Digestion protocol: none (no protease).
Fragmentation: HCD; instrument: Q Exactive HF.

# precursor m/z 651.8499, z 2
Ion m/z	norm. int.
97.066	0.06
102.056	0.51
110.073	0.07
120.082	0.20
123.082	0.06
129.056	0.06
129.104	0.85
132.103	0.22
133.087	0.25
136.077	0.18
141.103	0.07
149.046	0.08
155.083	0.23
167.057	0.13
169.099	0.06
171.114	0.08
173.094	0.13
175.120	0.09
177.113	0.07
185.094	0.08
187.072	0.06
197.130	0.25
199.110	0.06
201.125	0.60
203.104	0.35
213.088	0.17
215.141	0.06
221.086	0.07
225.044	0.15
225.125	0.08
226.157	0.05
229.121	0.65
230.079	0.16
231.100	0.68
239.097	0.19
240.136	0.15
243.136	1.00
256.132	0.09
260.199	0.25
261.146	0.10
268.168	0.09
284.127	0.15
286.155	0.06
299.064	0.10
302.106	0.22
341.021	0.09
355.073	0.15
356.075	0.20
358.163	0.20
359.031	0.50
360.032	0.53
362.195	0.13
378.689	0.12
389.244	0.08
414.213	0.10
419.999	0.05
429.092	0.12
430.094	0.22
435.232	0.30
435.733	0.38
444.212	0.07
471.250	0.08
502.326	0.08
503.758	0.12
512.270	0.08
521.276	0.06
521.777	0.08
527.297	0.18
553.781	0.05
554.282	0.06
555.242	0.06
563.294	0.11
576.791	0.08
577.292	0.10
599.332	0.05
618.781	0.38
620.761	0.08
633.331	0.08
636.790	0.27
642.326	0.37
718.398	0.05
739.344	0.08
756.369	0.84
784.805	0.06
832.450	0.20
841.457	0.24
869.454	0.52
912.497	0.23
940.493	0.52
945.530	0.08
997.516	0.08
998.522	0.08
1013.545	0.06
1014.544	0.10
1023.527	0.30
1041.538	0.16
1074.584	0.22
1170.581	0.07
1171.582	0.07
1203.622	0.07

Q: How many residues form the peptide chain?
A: Its length is 11 residues.

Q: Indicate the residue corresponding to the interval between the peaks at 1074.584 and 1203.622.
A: The match is glutamate (E): gap 129.038, residue mass 129.043.

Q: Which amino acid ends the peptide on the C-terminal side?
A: Leucine or isoleucine, i.e. L/I.

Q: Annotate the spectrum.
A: 102.06 = E immonium | 132.10 = y1 | 201.13 = a2 | 229.12 = b2 | 260.20 = y2 | 358.16 = b3 | 389.24 = y3 | 471.25 = b4 | 502.33 = y4 | 577.29 = b10-H2O++ | 718.40 = y6 | 832.45 = y7 | 945.53 = y8 | 1074.58 = y9 | 1171.58 = b10 | 1203.62 = y10

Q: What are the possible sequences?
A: VEELNSEIEKL (prob. 99%)

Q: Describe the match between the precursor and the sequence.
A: Since the calculated m/z is 651.8430, the error works out to +10.6 ppm.

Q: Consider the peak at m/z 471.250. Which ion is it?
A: m/z 471.250 is due to b4, that is, the first 4 residues (VEEL), charge 1+.